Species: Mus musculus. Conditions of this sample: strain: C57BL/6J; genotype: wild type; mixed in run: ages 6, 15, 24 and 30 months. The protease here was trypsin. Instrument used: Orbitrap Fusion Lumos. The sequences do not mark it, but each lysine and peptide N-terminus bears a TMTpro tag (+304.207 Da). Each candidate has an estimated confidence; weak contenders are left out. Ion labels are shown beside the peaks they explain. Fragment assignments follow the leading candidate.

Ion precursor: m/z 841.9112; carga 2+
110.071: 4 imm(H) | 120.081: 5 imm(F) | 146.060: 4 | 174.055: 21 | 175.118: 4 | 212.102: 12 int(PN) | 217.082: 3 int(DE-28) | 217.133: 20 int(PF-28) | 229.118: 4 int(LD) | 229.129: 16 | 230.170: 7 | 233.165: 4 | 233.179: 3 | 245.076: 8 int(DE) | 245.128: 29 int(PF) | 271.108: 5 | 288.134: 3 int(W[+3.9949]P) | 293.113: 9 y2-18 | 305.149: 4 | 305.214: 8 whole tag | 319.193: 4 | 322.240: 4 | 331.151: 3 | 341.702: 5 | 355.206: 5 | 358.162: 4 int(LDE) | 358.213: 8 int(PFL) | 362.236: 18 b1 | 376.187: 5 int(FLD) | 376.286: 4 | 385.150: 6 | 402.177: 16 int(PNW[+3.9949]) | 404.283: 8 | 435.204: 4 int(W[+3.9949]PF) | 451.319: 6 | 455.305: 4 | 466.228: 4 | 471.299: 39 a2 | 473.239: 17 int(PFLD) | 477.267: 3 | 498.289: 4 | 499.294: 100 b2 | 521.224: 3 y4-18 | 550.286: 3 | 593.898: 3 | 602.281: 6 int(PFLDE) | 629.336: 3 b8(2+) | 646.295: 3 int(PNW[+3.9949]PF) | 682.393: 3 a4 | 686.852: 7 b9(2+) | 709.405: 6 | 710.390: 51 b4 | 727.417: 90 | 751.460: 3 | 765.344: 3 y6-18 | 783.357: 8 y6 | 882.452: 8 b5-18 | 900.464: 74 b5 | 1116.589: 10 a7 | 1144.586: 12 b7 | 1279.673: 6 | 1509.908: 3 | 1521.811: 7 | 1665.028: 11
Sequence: GHPNW[+3.9949]PFLDEY
Confidence in the match: 90%
Mods: oxidation to kynurenine on W5
Calculated mass: 1681.8061 Da
Mass error: +1.0 ppm
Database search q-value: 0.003
Protein's organism: Mus musculus
Measured neutral mass: 1681.808 Da
Order taken from the database: P3-N4, P6-F7, E10-Y11